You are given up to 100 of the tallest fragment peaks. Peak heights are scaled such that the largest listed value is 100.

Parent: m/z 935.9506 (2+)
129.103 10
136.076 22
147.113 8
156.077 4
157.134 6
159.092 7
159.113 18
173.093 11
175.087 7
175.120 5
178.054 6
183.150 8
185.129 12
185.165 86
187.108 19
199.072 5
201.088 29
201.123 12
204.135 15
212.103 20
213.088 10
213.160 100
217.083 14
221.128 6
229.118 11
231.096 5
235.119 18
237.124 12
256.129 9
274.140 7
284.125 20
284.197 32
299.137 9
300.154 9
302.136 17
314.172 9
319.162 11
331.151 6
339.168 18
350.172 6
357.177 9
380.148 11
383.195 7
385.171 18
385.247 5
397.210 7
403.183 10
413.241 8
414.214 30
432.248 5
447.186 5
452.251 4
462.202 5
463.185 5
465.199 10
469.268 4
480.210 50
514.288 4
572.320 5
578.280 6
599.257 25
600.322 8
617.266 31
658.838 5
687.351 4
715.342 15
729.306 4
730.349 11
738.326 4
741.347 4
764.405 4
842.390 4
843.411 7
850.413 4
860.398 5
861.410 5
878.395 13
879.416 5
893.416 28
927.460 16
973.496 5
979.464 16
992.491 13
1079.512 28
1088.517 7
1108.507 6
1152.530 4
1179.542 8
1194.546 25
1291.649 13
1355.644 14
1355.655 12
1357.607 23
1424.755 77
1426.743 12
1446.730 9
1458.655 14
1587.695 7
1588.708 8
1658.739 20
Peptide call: VLAETYDSVYLHPNSY
ID confidence: high, 99%
Chemical formula: C86H123N19O28 | Calculated monoisotopic mass: 1869.8785 Da | Precursor mass error: +4.4 ppm | Matched intensity: 60% | Measured neutral mass: 1869.887 Da | Peptide ends: one end was not made by the enzyme | Order not shown by the fragments: V1-L2, P13-Y16
Peaks accounted for: {"Imm-Y": 136.076, "internal LA-CO": 157.134, "internal SV-CO": 159.113, "internal AE-CO": 173.093, "internal LA": 185.129, "a2": 185.165, "internal SV": 187.108, "internal AE": 201.088, "internal PN": 212.103, "internal ET-H2O": 213.088, "b2": 213.160, "internal ET": 231.096, "internal HP": 235.119, "internal AET-H2O": 284.125, "b3": 284.197, "internal PNS": 299.137, "internal AET": 302.136, "internal LAE": 314.172, "internal SVY": 350.172, "internal TYD": 380.148, "a4": 385.247, "b4": 413.241, "internal YLH": 414.214, "y4-H2O": 462.202, "y4-NH3": 463.185, "internal AETY": 465.199, "y4": 480.210, "b5": 514.288, "y5-H2O": 599.257, "y5": 617.266, "y6": 730.349, "b8-H2O": 861.410, "b8": 879.416, "y7": 893.416, "y8": 992.491, "y9": 1079.512, "y10": 1194.546, "y11": 1357.607, "y12": 1458.655, "y13": 1587.695, "y13 isotope": 1588.708, "y14": 1658.739}

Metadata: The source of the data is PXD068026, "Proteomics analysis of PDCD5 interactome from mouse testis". The origin of the sample is Mus musculus. PDCD5 immunoprecipitation from testis; SDS-PAGE, in-gel reduction, alkylation and trypsin digestion; C18 StageTip cleanup; nano-LC on 25 cm C18 column, 30 min gradient; Q Exactive Plus, HCD, data-dependent acquisition. The sample: material: testis; genotype: wild type; extract: PDCD5 immunoprecipitate. For digestion, trypsin was used. Instrument = Q Exactive Plus. Processing: isotope clusters collapsed and converted to charge 1; other peaks left as measured.